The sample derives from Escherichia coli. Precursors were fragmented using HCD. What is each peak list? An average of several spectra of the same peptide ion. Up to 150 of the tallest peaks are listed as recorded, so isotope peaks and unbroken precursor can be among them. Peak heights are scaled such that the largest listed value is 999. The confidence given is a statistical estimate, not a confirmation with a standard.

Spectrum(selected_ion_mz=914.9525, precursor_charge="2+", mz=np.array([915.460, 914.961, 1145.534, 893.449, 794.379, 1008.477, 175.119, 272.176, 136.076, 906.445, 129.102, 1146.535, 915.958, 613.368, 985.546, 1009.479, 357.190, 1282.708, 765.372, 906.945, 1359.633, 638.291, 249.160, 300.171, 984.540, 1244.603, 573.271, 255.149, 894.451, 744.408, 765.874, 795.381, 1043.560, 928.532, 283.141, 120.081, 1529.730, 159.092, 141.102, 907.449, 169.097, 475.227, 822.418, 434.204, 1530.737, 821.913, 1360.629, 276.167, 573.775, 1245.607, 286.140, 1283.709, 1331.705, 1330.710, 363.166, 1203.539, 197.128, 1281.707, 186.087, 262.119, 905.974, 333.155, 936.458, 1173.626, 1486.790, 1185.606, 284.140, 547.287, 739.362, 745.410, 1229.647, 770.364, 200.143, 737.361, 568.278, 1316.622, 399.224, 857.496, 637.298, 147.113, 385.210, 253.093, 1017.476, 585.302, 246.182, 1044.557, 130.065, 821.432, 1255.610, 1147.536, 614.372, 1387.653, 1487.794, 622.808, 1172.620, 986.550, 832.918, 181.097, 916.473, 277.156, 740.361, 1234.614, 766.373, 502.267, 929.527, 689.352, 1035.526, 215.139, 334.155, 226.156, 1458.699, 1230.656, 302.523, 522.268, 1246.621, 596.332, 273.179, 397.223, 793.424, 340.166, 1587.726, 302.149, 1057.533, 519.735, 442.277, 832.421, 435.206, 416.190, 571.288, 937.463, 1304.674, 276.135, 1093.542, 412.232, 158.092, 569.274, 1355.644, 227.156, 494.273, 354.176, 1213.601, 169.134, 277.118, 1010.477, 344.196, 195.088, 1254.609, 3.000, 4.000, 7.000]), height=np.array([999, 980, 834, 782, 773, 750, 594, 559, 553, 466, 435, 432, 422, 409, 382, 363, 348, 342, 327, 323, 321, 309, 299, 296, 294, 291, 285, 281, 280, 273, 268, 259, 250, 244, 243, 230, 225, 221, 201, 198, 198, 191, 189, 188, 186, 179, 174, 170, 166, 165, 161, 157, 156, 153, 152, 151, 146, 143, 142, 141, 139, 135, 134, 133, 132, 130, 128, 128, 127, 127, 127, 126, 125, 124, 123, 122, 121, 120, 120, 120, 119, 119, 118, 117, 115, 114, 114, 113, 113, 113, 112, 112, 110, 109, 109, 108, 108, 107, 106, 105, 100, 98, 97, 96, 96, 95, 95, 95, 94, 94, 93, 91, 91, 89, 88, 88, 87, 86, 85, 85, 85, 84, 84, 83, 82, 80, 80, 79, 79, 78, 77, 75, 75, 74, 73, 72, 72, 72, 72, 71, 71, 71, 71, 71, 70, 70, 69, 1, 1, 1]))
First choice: WLGLDVHDVGVYGQDR
ID confidence: high, 99%
Alternative assignments: n/a
PTMs: none
Elemental formula: C82H121N23O25
Monoisotopic mass: 1827.8904 Da
From protein: Xaa-Pro aminopeptidase (pepP, P15034)
Protein positions: 356-371
Species: Escherichia coli
Peak assignments: [(136.076, "imm. Y"), (158.092, "y1-NH3"), (159.092, "imm. W"), (175.119, "y1"), (186.087, "GQ internal"), (253.093, "HD internal"), (272.176, "a2"), (273.179, "a2 isotope"), (286.140, "GLD internal"), (300.171, "b2"), (357.190, "b3"), (385.210, "GLDV internal"), (399.224, "LGLD internal"), (475.227, "y4"), (573.271, "y10++"), (573.775, "y10++ isotope"), (585.302, "b5"), (622.808, "y11++"), (638.291, "y5"), (737.361, "y6"), (765.372, "y14++"), (765.874, "y14++ isotope"), (766.373, "y14++ 2nd isotope"), (794.379, "y7"), (795.381, "y7 isotope"), (821.432, "b7"), (821.913, "y15++"), (822.418, "y15++ isotope"), (893.449, "y8"), (894.451, "y8 isotope"), (906.445, "prec-NH3++"), (906.945, "prec-NH3++ isotope"), (907.449, "prec-NH3++ 2nd isotope"), (914.961, "prec++"), (915.460, "prec++ isotope"), (915.958, "prec++ 2nd isotope"), (916.473, "prec++ 3rd isotope"), (936.458, "b8"), (937.463, "b8 isotope"), (1008.477, "y9"), (1009.479, "y9 isotope"), (1010.477, "y9 2nd isotope"), (1035.526, "b9"), (1145.534, "y10"), (1146.535, "y10 isotope"), (1147.536, "y10 2nd isotope"), (1244.603, "y11"), (1245.607, "y11 isotope"), (1246.621, "y11 2nd isotope"), (1359.633, "y12"), (1360.629, "y12 isotope"), (1529.730, "y14"), (1530.737, "y14 isotope")]